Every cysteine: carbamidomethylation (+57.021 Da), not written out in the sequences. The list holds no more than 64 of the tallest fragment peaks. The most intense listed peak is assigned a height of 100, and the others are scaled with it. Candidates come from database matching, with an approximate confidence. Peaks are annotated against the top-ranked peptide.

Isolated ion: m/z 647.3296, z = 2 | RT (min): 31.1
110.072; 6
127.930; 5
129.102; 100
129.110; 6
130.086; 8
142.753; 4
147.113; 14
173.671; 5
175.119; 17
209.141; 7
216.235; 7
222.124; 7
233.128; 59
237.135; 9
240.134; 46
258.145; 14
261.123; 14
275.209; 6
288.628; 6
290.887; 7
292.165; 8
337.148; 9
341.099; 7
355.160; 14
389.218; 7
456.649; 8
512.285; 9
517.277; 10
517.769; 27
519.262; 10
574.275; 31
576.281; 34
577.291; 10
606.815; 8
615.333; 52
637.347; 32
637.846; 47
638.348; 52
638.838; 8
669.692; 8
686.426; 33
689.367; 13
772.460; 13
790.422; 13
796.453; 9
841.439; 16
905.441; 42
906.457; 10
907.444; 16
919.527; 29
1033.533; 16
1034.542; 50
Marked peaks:
y1-H2O	129.102
y1-NH3	130.086
y1	147.113
a2	233.128
y2-NH3	258.145
b2	261.123
b3	389.218
y5-CH4SO	512.285
y9++	517.277
y4	519.262
b10++	574.275
y5	576.281
parent-CH4SO++	615.333
y6	689.367
y7	790.422
y8-CH4SO	841.439
y8	905.441
y9	1033.533
Putative peptide: PYKDTLGPM[Oxidation]QK
Est. probability: 99%
Precursor error: +0.9 ppm | Intensity explained: 46% | Neutral mass: 1292.645 Da

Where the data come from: Sample species: Homo sapiens. Acquired with HCD fragmentation.